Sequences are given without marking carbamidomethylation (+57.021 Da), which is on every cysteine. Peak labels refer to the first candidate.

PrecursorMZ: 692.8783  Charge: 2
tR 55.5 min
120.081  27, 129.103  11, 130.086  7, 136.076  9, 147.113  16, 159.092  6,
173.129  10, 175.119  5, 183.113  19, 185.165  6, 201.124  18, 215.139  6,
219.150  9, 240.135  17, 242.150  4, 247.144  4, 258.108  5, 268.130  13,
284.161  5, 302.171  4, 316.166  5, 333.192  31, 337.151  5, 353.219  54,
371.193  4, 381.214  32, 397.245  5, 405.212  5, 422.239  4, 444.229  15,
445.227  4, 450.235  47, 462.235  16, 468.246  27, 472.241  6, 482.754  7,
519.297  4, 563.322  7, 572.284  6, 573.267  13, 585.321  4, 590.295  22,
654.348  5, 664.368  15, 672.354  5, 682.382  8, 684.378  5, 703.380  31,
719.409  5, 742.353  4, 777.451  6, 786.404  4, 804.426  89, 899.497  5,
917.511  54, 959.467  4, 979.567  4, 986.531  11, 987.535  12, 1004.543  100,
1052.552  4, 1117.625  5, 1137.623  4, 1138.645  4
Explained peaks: y8 (1004.543), y6 (804.426), a4 (353.219), y7 (917.511), b5-18 (450.235), b4 (381.214), y5 (703.380), y2 (333.192), b5 (468.246), y4 (590.295), internal IS-18 (183.113), internal IS (201.124), a3 (240.135), y1 (147.113), y3 (462.235), b7-18 (664.368), y3-18 (444.229), b3 (268.130), y4-17 (573.267), y8-18 isotope (987.535), y1-18 (129.103), y8-18 (986.531), internal IS-28 (173.129), b7 (682.382), b6-18 (563.322), y1-17 (130.086), b8-18 (777.451), W immonium (159.092), internal TLQE (472.241), y4-18 (572.284), internal LT (215.139), internal SLT-18 (284.161), internal QE (258.108), y2-17 (316.166), y9 (1117.625), y7-18 (899.497), internal SLT (302.171), internal LQ (242.150), internal LQE (371.193)
Candidate peptides:
- (-17.03)-QGVISLTLQEWK (prob. 99%)
PTMs: cyclisation to pyroglutamate on the N-terminus; Precursor mass error: +1.6 ppm; Intensity explained: 84%; Backbone bonds with an ion: 9 of 11; Protein match: EP300-interacting inhibitor of differentiation 3 (EID3, Q8N140); Neutral mass: 1383.742 Da

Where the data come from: Derived from Homo sapiens. Protease: trypsin. The data were collected using HCD fragmentation.